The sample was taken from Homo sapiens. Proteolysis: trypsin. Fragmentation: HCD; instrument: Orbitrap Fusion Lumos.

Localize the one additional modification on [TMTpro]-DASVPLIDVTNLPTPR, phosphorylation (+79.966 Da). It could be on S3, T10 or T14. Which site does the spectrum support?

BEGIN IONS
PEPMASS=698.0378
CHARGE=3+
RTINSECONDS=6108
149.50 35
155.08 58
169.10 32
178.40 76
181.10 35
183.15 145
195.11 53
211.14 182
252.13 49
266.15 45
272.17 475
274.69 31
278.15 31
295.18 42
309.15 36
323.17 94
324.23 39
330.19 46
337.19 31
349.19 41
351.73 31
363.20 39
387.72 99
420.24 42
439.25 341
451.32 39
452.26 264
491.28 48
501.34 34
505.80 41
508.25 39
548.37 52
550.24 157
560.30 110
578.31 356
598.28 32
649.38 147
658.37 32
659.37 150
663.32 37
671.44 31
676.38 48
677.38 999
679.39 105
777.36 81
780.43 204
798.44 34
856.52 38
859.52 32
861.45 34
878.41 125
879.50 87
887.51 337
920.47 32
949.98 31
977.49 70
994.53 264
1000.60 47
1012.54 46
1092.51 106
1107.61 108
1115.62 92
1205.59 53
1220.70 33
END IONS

The ions y4 at 550.24, y5 at 663.32 and y6 at 777.36 fit T14 and not T10. Ion evidence (b3 at 578.31, b4 at 677.38 and b6 at 887.51) fits T14, not S3. The modification is assigned to T14: [TMTpro]-DASVPLIDVTNLPT[Phospho]PR.

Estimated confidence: 0.99
Marked peaks: 272.17 y2 | 550.24 y4 | 663.32 y5 | 777.36 y6 | 878.41 y7 | 1092.51 y9 | 1205.59 y10 | 420.24 b1 | 491.28 b2 | 578.31 b3 | 677.38 b4 | 887.51 b6 | 1000.60 b7 | 1115.62 b8 | 452.26 y4-H3PO4 | 679.39 y6-H3PO4 | 780.43 y7-H3PO4 | 879.50 y8-H3PO4 | 994.53 y9-H3PO4 | 1107.61 y10-H3PO4 | 1220.70 y11-H3PO4 | 560.30 b3-H2O | 659.37 b4-H2O | 649.38 a4 | 859.52 a6 | 183.15 int(PL-CO) | 211.14 int(PL) | 324.23 int(PLI) | 439.25 int(PLID)